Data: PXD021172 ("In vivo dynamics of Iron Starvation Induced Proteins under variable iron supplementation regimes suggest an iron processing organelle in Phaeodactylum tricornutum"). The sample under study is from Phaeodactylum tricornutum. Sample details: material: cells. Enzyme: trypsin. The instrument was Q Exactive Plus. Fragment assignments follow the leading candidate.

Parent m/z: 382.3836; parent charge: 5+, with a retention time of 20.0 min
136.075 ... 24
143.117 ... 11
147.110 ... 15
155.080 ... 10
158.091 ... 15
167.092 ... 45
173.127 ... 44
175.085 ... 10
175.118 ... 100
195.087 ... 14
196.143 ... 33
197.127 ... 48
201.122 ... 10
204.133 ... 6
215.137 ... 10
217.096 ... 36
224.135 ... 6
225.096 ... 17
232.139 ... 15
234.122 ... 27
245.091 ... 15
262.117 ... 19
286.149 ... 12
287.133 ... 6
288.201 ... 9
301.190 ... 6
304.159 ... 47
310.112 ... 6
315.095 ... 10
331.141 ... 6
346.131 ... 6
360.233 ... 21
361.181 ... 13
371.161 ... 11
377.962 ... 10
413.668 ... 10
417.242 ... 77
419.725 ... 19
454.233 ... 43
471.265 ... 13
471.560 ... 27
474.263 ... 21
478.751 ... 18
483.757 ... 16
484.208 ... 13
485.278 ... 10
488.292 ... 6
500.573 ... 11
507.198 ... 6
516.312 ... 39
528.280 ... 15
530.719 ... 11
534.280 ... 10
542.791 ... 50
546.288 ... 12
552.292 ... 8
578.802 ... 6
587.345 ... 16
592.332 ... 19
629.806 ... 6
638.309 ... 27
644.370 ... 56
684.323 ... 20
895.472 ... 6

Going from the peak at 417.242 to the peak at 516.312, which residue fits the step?
Observed difference: 99.070. Matching residue: valine (V). Residue mass: 99.068.

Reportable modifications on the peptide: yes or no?
Modified: yes (carbamidomethylation on H11).

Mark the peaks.
158.091 -> y(1)-NH3 | 167.092 -> int. HG-CO | 175.118 -> y(1) | 195.087 -> int. HG | 225.096 -> int. SH | 234.122 -> a(2) | 245.091 -> b(2)-NH3 | 262.117 -> b(2) | 286.149 -> y(2)-H2O | 287.133 -> y(2)-NH3 | 304.159 -> y(2) | 310.112 -> int. HGD | 417.242 -> y(3) | 419.725 -> y(7)^2 | 471.560 -> y(13)^3 | 483.757 -> y(9)^2 | 500.573 -> y(14)^3 | 516.312 -> y(4) | 552.292 -> y(10)^2 | 587.345 -> y(5) | 638.309 -> y(12)^2 | 644.370 -> y(6) | 895.472 -> y(8)

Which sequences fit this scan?
FNFSHGDHAGH(cam)GAVLER (prob. 0.90)